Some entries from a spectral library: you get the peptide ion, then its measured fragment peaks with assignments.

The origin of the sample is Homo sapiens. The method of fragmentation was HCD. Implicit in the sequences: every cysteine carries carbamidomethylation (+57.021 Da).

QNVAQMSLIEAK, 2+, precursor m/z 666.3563
[110.0718,5%]
[129.1032,50%] <y1-18>
[130.0869,26%] <y1-17>
[147.1136,36%] <y1>
[155.1186,5%]
[175.1200,12%]
[180.0777,14%]
[181.0621,28%]
[187.1452,5%]
[197.1046,17%]
[198.0886,17%]
[200.1039,12%] <int(AQ)>
[200.1404,19%] <y2-18>
[201.1246,11%] <y2-17>
[208.0730,7%]
[209.0574,12%]
[218.1507,67%] <y2>
[225.0994,69%] <b2-18>
[226.0831,59%] <b2-17>
[242.1507,13%]
[243.1101,40%] <b2>
[243.1360,12%] <int(IE)>
[279.1466,6%]
[280.1300,34%]
[297.1571,79%]
[314.1540,5%]
[324.1690,23%] <b3-18>
[325.1521,100%] <b3-17>
[325.1873,6%]
[329.1833,73%] <y3-18>
[341.0211,31%]
[342.1790,26%] <b3>
[347.1943,30%] <y3>
[359.0306,30%]
[395.2057,16%] <b4-18>
[396.1874,42%] <b4-17>
[413.2160,7%] <b4>
[419.2270,6%]
[425.1913,5%]
[443.1988,14%]
[446.2029,5%]
[460.2802,27%] <y4>
[496.2809,5%]
[523.2664,18%] <b5-18>
[524.2565,16%] <b5-17>
[556.2838,13%]
[573.3621,14%] <y5>
[654.3115,10%] <b6-18>
[655.2939,13%] <b6-17>
[660.3991,45%] <y6>
[693.3120,11%]
[723.3252,14%]
[741.3386,15%] <b7-18>
[791.4400,63%] <y7>
[836.4133,6%]
[854.4207,20%] <b8-18>
[855.4383,6%]
[902.4698,33%] <y8-17>
[919.4948,14%] <y8>
[920.5099,6%]
[967.5125,11%] <b9-18>
[990.5380,46%] <y9>
[1089.6007,12%] <y10>
[1096.5502,15%] <b10-18>
How sure: 99%

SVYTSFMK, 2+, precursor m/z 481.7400
[114.0928,5%]
[120.0822,4%] <imm(F)>
[129.0560,1%]
[129.1037,5%] <y1-18>
[130.0877,3%] <y1-17>
[136.0770,21%] <imm(Y)>
[147.1143,6%] <y1>
[159.1144,100%] <a2>
[171.1029,1%]
[175.1206,2%]
[187.1095,20%] <b2>
[192.1040,1%]
[207.1143,1%] <int(SF-28)>
[235.1095,2%] <int(SF)>
[235.1456,2%]
[237.1262,3%] <int(YT-28)>
[247.1107,1%] <int(YT-18)>
[265.1213,5%] <int(YT)>
[278.1558,11%] <y2>
[316.1317,2%]
[318.1503,3%] <int(TSF-18)>
[334.1430,7%] <int(YTS-18)>
[336.1577,3%] <int(TSF)>
[352.1530,2%] <int(YTS)>
[425.2249,7%] <y3>
[453.2169,3%]
[471.2268,3%]
[499.2212,2%] <int(YTSF)>
[512.2590,14%] <y4>
[518.3085,1%]
[531.2808,2%]
[554.2645,3%]
[595.2992,1%] <y5-18>
[612.2554,2%]
[613.3073,18%] <y5>
[630.2629,2%]
[733.4047,2%]
[758.3611,7%] <y6-18>
[776.3719,75%] <y6>
[846.4772,2%]
How sure: 99%

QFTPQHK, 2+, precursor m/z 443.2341
[110.0723,63%] <imm(H)>
[120.0817,25%] <imm(F)>
[129.1031,42%] <y1-18>
[130.0871,25%] <y1-17>
[147.1136,26%] <y1>
[156.0777,27%]
[186.0924,21%]
[203.1189,7%]
[221.1050,7%]
[226.1198,22%] <int(PQ)>
[230.1301,82%]
[231.1136,61%]
[243.1467,7%]
[246.1415,22%]
[248.1154,14%]
[248.1448,15%]
[249.0997,17%]
[255.1466,18%] <y4^2>
[258.1251,46%] <b2-18>
[259.1077,23%] <b2-17>
[266.1283,6%] <int(QH)>
[266.1625,77%] <y2-18>
[276.1372,7%] <b2>
[284.1733,66%] <y2>
[294.1215,6%]
[305.6708,7%] <y5^2>
[309.1575,6%]
[314.1513,19%]
[315.1478,20%]
[359.1733,38%] <b3-18>
[360.1552,25%] <b3-17>
[361.1722,7%] <b6-18^2>
[363.1794,31%] <int(PQH)>
[370.1815,9%] <b6^2>
[377.1935,15%]
[381.1899,20%]
[394.2223,19%] <y3-18>
[395.2058,18%] <y3-17>
[404.2070,6%]
[411.2054,8%]
[412.2333,6%] <y3>
[422.2171,22%]
[425.2245,14%]
[425.7203,18%]
[434.2295,23%] <parent-18^2>
[438.2140,6%]
[464.2279,11%] <int(TPQH)>
[473.2556,9%]
[474.2498,14%]
[482.2385,6%]
[491.2752,21%] <y4-18>
[492.2704,8%]
[509.2861,100%] <y4>
[556.2908,9%]
[566.2778,9%]
[567.2590,10%]
[584.2863,48%] <b5-18>
[592.3237,13%] <y5-18>
[610.3342,28%] <y5>
[693.3501,9%]
[721.3453,12%] <b6-18>
[722.3392,8%]
[739.3608,10%] <b6>
[740.3528,6%]
How sure: 99%

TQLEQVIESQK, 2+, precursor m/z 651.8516
[110.0718,2%]
[119.0740,2%]
[119.0819,35%]
[120.0810,5%]
[129.1027,11%] <y1-18>
[130.0866,5%] <y1-17>
[136.0758,6%]
[147.1131,8%] <y1>
[170.0924,7%]
[175.1191,3%]
[178.0501,2%]
[195.0765,21%]
[202.1186,5%] <a2>
[212.1031,7%] <b2-18>
[213.0869,2%] <b2-17>
[213.1606,2%] <int(VI)>
[215.1392,6%] <int(LE-28)>
[216.0978,6%] <int(SQ)>
[218.0959,5%]
[227.1749,2%]
[230.1138,100%] <b2>
[243.1342,7%] <int(LE)>
[258.1074,5%] <int(EQ)>
[258.1452,3%] <y2-17>
[275.1710,2%] <y2>
[325.1880,4%] <b3-18>
[338.1826,10%]
[343.1983,19%] <b3>
[355.0711,11%]
[357.1772,2%] <int(EQV)>
[359.0286,20%]
[362.2034,24%] <y3>
[371.1934,8%] <int(QLE)>
[429.0891,5%]
[452.2495,2%]
[455.2196,3%]
[470.2621,8%] <int(LEQV)>
[472.2423,8%] <b4>
[473.2354,8%] <y4-18>
[491.2464,31%] <y4>
[528.7836,3%] <y9-17^2>
[552.2515,2%]
[581.2930,2%]
[592.3160,7%] <y10-18^2>
[604.3317,30%] <y5>
[621.2856,3%]
[634.3337,5%]
[643.3361,2%] <parent-17^2>
[681.3342,5%]
[699.3615,4%] <b6>
[703.3994,22%] <y6>
[812.3566,2%]
[814.4387,13%] <y7-17>
[831.4581,28%] <y7>
[839.3904,5%]
[925.4667,2%]
[927.3929,2%]
[928.3920,5%]
[942.4860,7%] <y8-18>
[946.4994,2%]
[960.4996,44%] <y8>
[1056.4587,5%]
[1073.5848,85%] <y9>
[1184.6125,2%] <y10-17>
How sure: 99%

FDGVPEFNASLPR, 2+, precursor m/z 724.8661
[120.0814,12%] <imm(F)>
[129.1029,10%]
[131.0711,2%]
[133.0866,28%]
[133.0961,1%]
[136.0767,2%]
[143.1191,1%]
[171.1133,1%]
[175.1203,2%] <y1>
[177.1136,8%]
[199.1082,2%] <int(PE-28)>
[199.1813,1%]
[217.0998,1%]
[227.1042,5%] <int(PE)>
[235.1088,6%] <a2>
[243.1329,1%]
[263.1036,17%] <b2>
[272.1745,8%] <y2>
[294.9531,5%]
[299.0628,10%]
[300.1738,2%]
[317.1497,1%]
[320.1250,41%] <b3>
[327.7546,1%]
[355.1746,1%]
[356.8977,1%]
[359.0299,3%]
[373.1900,14%]
[374.1750,2%] <int(PEF)>
[376.1517,1%]
[391.1998,25%] <a4>
[400.0622,1%]
[419.1964,5%] <b4>
[444.2212,8%]
[471.6577,2%]
[509.9968,6%]
[515.7700,23%] <y9^2>
[538.8293,2%]
[543.3307,2%] <y5>
[614.3295,2%]
[646.2825,1%]
[657.3729,5%] <y6>
[804.4395,13%] <y7>
[874.4483,2%]
[933.4854,6%] <y8>
[1030.5364,100%] <y9>
[1148.6044,2%]
[1281.0057,2%]
How sure: 99%